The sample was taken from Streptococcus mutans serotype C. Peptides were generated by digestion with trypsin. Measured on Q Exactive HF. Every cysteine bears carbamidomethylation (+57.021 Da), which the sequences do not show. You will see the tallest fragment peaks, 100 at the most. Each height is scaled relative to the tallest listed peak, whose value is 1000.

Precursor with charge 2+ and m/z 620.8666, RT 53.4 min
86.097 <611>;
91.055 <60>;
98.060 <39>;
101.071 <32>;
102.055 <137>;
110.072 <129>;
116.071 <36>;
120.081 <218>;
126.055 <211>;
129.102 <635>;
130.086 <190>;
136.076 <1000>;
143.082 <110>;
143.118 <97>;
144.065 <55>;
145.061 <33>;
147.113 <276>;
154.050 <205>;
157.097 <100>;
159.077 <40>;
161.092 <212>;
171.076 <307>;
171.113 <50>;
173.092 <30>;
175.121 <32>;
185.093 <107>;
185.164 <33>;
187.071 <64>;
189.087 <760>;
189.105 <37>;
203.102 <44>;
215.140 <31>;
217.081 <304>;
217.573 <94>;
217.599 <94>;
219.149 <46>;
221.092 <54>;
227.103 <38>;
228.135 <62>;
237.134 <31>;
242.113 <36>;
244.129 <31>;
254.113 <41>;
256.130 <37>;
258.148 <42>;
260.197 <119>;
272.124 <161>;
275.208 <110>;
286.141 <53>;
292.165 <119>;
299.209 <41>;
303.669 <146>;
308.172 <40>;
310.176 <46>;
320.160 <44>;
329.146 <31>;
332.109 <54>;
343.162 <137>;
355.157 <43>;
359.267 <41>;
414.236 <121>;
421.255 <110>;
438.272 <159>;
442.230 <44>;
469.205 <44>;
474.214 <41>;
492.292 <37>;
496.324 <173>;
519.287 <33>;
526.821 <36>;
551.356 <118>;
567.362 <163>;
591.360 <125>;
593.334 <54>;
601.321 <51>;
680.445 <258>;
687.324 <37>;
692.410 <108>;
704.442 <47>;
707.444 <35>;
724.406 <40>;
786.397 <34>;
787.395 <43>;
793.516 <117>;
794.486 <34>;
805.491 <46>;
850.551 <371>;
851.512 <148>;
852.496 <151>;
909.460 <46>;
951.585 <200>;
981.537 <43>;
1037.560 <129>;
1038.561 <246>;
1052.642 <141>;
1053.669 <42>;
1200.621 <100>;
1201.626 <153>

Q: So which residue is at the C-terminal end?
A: Lysine, K.

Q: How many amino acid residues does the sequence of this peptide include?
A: The peptide is 12 residues long.

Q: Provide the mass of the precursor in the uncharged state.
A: The m/z less the proton mass (1.00728), all multiplied by 2, is 1239.719 Da.

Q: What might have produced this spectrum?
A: {"TSTTGLLAHVLK": 0.99}

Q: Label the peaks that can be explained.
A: 189.087 is b2; 129.102 is y1-H2O; 86.097 is immonium L/I; 850.551 is y8; 171.076 is b2-H2O; 147.113 is y1; 680.445 is y6; 161.092 is a2; 130.086 is y1-NH3; 496.324 is y4; 567.362 is y5; 272.124 is b3-H2O; 1052.642 is y10; 110.072 is immonium H; 260.197 is y2; 421.255 is int(LAHV); 981.537 is b10; 359.267 is y3; 308.172 is int(AHV); 526.821 is y10++
Further peaks fit a co-eluting peptide: SEDGLGVYGEGSGVIYKK (3+, m/z 619.98): 217.081 is b2; 275.208 is y2; 332.109 is b3; 438.272 is y3; 551.356 is y4; 707.444 is y6; 1037.560 is y10; 1200.621 is y11